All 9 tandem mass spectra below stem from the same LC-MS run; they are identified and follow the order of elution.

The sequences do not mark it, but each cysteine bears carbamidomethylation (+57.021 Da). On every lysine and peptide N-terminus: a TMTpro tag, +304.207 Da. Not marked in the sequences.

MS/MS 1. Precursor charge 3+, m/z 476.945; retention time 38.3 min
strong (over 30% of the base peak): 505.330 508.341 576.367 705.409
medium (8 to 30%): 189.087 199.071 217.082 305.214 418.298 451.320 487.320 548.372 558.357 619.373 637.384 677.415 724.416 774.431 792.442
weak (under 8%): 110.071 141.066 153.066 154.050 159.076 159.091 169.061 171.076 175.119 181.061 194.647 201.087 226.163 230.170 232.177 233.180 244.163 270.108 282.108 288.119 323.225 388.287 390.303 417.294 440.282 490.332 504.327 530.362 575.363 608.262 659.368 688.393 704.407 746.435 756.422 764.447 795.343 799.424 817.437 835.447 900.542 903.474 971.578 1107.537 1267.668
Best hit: LSAESEGK (confident, 99%)
Modified residues: only the fixed ones
Ions assigned: 508.341 -> y2, 576.367 -> b3, 505.330 -> b2, 705.409 -> b4, 418.298 -> b1, 774.431 -> b5-H2O, 451.320 -> y1, 487.320 -> b2-H2O, 189.087 -> int. ES-CO, 637.384 -> y3, 305.214 -> tag ion, 558.357 -> b3-H2O, 619.373 -> y3-H2O, 199.071 -> int. ES-H2O, 792.442 -> b5, 724.416 -> y4, 548.372 -> a3, 677.415 -> a4, 217.082 -> int. ES, 226.163 -> y1++, 390.303 -> a1, 201.087 -> int. AE, 764.447 -> a5, 270.108 -> int. SAE-H2O, 159.076 -> int. SA, 141.066 -> int. SA-H2O, 835.447 -> y5-H2O, 288.119 -> int. SAE, 903.474 -> b6-H2O, 490.332 -> y2-H2O

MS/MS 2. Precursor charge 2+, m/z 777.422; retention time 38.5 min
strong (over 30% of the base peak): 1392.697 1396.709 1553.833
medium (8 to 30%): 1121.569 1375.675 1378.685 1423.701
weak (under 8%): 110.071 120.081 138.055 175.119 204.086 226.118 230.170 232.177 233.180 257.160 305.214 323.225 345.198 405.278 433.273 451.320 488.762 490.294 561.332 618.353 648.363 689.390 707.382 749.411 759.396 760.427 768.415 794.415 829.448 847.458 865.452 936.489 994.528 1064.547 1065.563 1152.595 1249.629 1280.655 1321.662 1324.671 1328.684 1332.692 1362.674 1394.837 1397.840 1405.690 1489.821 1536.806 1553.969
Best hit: QGQAASFASQVR (confident, 99%)
Modified residues: only the fixed ones
Ions assigned: 1553.833 -> precursor, 1121.569 -> y11, 433.273 -> b1, 175.119 -> y1, 936.489 -> y9, 760.427 -> b5, 618.353 -> b3, 305.214 -> tag ion, 865.452 -> y8, 120.081 -> immonium F, 689.390 -> b4, 847.458 -> b6, 829.448 -> b6-H2O, 1065.563 -> b8, 794.415 -> y7, 405.278 -> a1, 1064.547 -> y10, 768.415 -> precursor-H2O++, 994.528 -> b7, 707.382 -> y6, 490.294 -> b2, 1152.595 -> b9, 257.160 -> y2-NH3, 1280.655 -> b10

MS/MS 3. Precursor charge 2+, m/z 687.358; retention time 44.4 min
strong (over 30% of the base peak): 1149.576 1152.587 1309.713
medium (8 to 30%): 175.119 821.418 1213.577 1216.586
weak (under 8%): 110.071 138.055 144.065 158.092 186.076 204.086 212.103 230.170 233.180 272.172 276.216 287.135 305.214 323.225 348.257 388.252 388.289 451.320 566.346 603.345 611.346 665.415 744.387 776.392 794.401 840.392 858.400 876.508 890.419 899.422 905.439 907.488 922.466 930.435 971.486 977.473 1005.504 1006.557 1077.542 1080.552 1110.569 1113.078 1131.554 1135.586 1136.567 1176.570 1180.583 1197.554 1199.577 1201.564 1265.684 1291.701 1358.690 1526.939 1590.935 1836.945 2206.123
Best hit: M[Oxidation]TMSSLVER (probable, 90%)
Modified residues: oxidation on M1
Ions assigned: 175.119 -> y1, 821.418 -> y7, 922.466 -> y8, 305.214 -> tag ion, 907.488 -> b6-CH4SO, 794.401 -> b5-CH4SO, 905.439 -> y8-NH3, 1006.557 -> b7-CH4SO, 971.486 -> b6, 858.400 -> b5, 158.092 -> y1-NH3, 287.135 -> y2-NH3, 840.392 -> b5-H2O, 603.345 -> y5

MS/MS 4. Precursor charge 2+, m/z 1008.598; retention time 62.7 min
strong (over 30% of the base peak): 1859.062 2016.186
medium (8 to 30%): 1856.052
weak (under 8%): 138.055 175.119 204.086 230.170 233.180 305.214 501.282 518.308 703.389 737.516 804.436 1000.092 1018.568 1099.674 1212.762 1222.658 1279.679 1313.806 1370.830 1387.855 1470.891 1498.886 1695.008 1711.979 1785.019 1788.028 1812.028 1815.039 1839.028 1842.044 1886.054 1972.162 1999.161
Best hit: KGGFTLTGQPVFR (confident, 99%)
Modified residues: only the fixed ones
Ions assigned: 2016.186 -> precursor, 1498.886 -> b9, 1279.679 -> y12, 737.516 -> b1, 518.308 -> y4, 175.119 -> y1, 1000.092 -> precursor-NH3++, 1470.891 -> a9, 804.436 -> y7, 1212.762 -> b6, 1695.008 -> b11, 703.389 -> y6, 501.282 -> y4-NH3, 1313.806 -> b7, 1222.658 -> y11, 1370.830 -> b8, 305.214 -> tag ion, 1099.674 -> b5, 1018.568 -> y9

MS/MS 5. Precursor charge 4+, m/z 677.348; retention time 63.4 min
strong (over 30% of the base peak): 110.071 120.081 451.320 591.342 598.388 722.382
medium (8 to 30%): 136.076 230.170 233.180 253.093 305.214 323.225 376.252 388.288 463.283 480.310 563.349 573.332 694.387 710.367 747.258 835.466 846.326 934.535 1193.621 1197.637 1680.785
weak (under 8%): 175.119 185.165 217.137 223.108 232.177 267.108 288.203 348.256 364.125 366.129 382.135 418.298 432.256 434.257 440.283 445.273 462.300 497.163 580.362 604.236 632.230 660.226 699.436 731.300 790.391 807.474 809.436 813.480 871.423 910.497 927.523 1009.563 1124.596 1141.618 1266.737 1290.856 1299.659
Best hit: ASQMIVSYDEHDVNNTFK (confident, 99%)
Modified residues: only the fixed ones
Ions assigned: 591.342 -> b3, 722.382 -> b4, 451.320 -> y1, 110.071 -> immonium H, 598.388 -> y2, 120.081 -> immonium F, 835.466 -> b5, 305.214 -> tag ion, 376.252 -> b1, 694.387 -> a4, 573.332 -> b3-H2O, 463.283 -> b2, 1680.785 -> b12, 136.076 -> immonium Y, 563.349 -> a3, 253.093 -> int. HD, 934.535 -> b6, 927.523 -> y5, 382.135 -> int. DEH, 699.436 -> y3, 445.273 -> b2-H2O, 497.163 -> int. DEHD, 348.256 -> a1, 267.108 -> int. EH, 1124.596 -> y7-NH3, 364.125 -> int. DEH-H2O, 1141.618 -> y7, 813.480 -> y4, 807.474 -> a5, 910.497 -> y5-NH3, 1299.659 -> b9, 1009.563 -> y6-NH3, 366.129 -> int. SYD

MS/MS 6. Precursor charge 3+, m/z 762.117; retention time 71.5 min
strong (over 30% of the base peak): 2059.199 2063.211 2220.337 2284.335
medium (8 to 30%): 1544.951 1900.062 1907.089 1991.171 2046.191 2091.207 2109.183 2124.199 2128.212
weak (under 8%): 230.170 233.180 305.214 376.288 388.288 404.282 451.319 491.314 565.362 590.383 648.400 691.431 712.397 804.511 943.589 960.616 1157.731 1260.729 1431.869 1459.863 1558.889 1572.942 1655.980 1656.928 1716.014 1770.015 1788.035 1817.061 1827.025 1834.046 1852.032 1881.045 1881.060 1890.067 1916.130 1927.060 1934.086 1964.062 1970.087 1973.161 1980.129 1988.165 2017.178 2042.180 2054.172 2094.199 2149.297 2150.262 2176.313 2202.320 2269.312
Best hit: VSVTIRPGMTLLM[Oxidation]NK (probable, 90%)
Modified residues: oxidation on M13
Ions assigned: 2284.335 -> precursor, 1544.951 -> a12, 404.282 -> b1, 1572.942 -> b12, 1817.061 -> y14-CH4SO, 305.214 -> tag ion, 648.400 -> y3-CH4SO, 943.589 -> b6-NH3, 1431.869 -> a11, 1260.729 -> y9-CH4SO, 960.616 -> b6, 565.362 -> y2, 376.288 -> a1, 451.319 -> y1, 691.431 -> b4, 1770.015 -> b14-CH4SO, 1459.863 -> b11, 1881.060 -> y14, 590.383 -> b3, 804.511 -> b5, 1655.980 -> b13-CH4SO, 491.314 -> b2, 712.397 -> y3

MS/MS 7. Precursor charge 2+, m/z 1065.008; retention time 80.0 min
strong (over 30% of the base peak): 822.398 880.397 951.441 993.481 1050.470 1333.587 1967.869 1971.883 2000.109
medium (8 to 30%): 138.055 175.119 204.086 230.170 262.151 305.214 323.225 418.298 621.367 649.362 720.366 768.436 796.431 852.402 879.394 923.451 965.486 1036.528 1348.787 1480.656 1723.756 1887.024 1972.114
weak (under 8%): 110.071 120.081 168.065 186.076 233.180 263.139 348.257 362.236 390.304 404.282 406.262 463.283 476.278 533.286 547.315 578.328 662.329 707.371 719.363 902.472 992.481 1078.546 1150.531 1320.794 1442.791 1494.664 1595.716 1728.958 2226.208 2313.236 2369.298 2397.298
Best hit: TGWFPADCVEEVQMR (confident, 99%)
Modified residues: only the fixed ones
Ions assigned: 1333.587 -> y11, 1050.470 -> y8, 796.431 -> b4, 649.362 -> b3, 1480.656 -> y12, 621.367 -> a3, 305.214 -> tag ion, 1723.756 -> y14, 768.436 -> a4, 175.119 -> y1, 406.262 -> b1, 662.329 -> y5, 533.286 -> y4, 463.283 -> b2, 120.081 -> immonium F

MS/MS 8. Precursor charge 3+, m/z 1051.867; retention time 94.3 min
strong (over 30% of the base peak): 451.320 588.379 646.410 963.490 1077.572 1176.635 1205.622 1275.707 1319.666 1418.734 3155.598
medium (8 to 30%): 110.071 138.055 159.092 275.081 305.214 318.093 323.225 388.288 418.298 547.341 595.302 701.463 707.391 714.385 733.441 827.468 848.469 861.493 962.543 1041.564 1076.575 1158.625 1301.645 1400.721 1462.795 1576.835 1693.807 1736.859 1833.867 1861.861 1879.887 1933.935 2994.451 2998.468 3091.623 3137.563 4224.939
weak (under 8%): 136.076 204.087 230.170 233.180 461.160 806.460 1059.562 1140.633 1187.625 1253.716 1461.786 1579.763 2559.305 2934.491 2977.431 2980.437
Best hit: LEVSDDLENVCNWVVDTCLHK (confident, 99%)
Modified residues: only the fixed ones
Ions assigned: 963.490 -> b6, 1077.572 -> y6, 1176.635 -> y7, 1418.734 -> b10, 588.379 -> y2, 1205.622 -> b8, 451.320 -> y1, 1319.666 -> b9, 646.410 -> b3, 1275.707 -> y8, 547.341 -> b2, 962.543 -> y5, 848.469 -> b5, 1076.575 -> b7, 701.463 -> y3, 861.493 -> y4, 159.092 -> immonium W, 733.441 -> b4, 418.298 -> b1, 305.214 -> tag ion, 1462.795 -> y9 isotope, 275.081 -> int. CN, 110.071 -> immonium H, 1400.721 -> b10-H2O, 1861.861 -> b13-NH3, 1158.625 -> y7-H2O, 1301.645 -> b9-H2O, 318.093 -> int. SDD, 461.160 -> int. CNW, 1059.562 -> y6-H2O, 1461.786 -> y9

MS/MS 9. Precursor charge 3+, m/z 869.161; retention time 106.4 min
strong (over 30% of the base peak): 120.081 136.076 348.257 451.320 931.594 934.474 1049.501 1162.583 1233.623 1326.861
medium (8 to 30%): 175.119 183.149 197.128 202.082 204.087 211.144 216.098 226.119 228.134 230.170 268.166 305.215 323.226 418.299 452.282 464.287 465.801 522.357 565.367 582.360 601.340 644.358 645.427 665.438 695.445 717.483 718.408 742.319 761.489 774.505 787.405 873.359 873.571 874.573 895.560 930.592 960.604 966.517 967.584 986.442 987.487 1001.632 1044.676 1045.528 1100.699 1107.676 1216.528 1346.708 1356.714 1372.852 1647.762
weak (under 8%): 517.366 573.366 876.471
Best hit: FLVPLGITNIAIDFGEQALNR (confident, 99%)
Modified residues: only the fixed ones
Ions assigned: 931.594 -> b6, 1233.623 -> y11, 120.081 -> immonium F, 1049.501 -> y9, 934.474 -> y8, 1162.583 -> y10, 565.367 -> b2, 268.166 -> int. PLG, 874.573 -> b5, 787.405 -> y7, 1372.852 -> b10, 175.119 -> y1, 305.215 -> tag ion, 761.489 -> b4, 452.282 -> b1, 1346.708 -> y12, 601.340 -> y5, 1044.676 -> b7

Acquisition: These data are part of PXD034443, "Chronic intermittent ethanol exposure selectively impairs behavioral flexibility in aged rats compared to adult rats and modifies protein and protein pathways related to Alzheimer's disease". The sample is from Rattus norvegicus. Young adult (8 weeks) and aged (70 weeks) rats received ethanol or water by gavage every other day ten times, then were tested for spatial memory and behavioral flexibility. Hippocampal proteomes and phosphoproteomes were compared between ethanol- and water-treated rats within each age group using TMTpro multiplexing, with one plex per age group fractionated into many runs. Conditions of this sample: material: hippocampus; time: aged (70 weeks old at start); tmt mix: ethanol gavage and water gavage rats; fraction: 23. Proteins were digested with trypsin. Instrument used: Q Exactive HF.